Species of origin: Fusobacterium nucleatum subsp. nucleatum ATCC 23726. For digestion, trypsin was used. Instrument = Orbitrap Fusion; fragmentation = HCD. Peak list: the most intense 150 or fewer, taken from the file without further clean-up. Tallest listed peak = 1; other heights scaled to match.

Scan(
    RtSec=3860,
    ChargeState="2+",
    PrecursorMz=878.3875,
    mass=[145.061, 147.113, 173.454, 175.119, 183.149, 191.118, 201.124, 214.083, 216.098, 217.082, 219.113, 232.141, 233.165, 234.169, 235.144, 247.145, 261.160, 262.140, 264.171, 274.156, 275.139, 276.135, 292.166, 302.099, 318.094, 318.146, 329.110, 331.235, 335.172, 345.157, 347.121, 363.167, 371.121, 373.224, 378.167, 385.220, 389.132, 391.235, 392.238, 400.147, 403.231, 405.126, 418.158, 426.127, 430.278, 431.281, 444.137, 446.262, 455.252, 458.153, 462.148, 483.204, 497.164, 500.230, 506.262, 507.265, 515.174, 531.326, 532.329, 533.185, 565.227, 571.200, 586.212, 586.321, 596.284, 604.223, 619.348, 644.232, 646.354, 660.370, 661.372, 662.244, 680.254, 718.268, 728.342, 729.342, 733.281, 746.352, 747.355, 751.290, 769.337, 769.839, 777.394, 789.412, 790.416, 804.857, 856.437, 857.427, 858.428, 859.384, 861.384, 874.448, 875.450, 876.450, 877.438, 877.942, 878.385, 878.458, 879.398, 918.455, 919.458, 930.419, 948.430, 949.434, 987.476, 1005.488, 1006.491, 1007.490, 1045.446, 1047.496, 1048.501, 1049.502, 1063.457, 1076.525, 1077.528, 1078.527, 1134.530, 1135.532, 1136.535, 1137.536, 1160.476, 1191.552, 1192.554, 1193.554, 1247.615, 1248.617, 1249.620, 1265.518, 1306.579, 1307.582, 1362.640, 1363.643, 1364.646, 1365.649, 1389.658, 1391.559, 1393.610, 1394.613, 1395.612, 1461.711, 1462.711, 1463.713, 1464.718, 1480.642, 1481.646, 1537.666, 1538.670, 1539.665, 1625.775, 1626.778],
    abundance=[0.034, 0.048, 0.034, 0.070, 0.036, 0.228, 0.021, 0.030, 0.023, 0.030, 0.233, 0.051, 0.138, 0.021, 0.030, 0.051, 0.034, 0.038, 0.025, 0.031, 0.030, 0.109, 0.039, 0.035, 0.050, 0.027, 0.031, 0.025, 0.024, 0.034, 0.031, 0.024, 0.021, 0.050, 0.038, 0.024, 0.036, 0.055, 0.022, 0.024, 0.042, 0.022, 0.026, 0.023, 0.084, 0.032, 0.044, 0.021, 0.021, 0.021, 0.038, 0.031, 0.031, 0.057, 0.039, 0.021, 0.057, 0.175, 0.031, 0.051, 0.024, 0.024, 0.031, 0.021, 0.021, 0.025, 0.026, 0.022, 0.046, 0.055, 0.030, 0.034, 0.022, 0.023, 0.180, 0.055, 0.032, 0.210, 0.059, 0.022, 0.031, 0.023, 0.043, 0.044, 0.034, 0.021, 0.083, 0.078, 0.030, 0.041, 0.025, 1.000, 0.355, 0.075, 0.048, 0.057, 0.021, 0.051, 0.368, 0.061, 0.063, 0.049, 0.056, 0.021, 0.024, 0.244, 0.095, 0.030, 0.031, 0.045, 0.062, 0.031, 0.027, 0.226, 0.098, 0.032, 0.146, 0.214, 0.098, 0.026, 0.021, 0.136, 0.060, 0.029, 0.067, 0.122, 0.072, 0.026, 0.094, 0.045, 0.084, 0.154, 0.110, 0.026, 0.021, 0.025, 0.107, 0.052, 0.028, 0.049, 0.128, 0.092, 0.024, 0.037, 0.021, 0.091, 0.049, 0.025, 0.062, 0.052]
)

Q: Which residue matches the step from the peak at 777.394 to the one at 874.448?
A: Taking the difference yields 97.054, in agreement with proline (P), residue mass 97.053.

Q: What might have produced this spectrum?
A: FAGSSDDAMPMDRIDK
Estimated confidence: near certain, 99%

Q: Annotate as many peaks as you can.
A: 147.113 y1, 262.140 y2, 531.326 y4, 646.354 y5, 777.394 y6, 874.448 y7, 1005.488 y8, 1076.525 y9, 1191.552 y10, 596.284 y10^2, 1306.579 y11, 1393.610 y12, 1480.642 y13, 1537.666 y14, 769.337 y14^2, 804.857 y15^2, 219.113 b2, 276.135 b3, 363.167 b4, 565.227 b6, 680.254 b7, 751.290 b8, 856.437 y7-H2O, 857.427 y7-NH3, 987.476 y8-H2O, 345.157 b4-H2O, 662.244 b7-H2O, 733.281 b8-H2O, 191.118 a2, 335.172 a4, 878.385 precursor^2, 145.061 internal GS, 216.098 internal AGS, 302.099 internal DDA, 318.094 internal SDD, 347.121 internal GSSD, 385.220 internal DRI, 389.132 internal SDDA, 405.126 internal SSDD, 500.230 internal PMDR, 728.342 internal PMDRID, 532.329 y4 isotope, 729.342 internal PMDRID isotope, 769.839 y14^2 isotope, 858.428 y7-NH3 isotope, 875.450 y7 isotope, 876.450 y7 2nd isotope, 1006.491 y8 isotope, 1007.490 y8 2nd isotope, 1077.528 y9 isotope, 1078.527 y9 2nd isotope, 1192.554 y10 isotope, 1193.554 y10 2nd isotope, 1307.582 y11 isotope, 1394.613 y12 isotope, 1395.612 y12 2nd isotope, 1481.646 y13 isotope, 1538.670 y14 isotope, 1539.665 y14 2nd isotope
Likely interfering peptide: KYVDLSEEETEGVVR, charge 2, m/z 876.94; its peaks: 175.119 y1, 292.166 b2, 391.235 b3, 430.278 y4, 506.262 b4, 619.348 b5, 660.370 y6, 789.412 y7, 918.455 y8, 1047.496 y9, 1134.530 y10, 1247.615 y11, 1362.640 y12, 1461.711 y13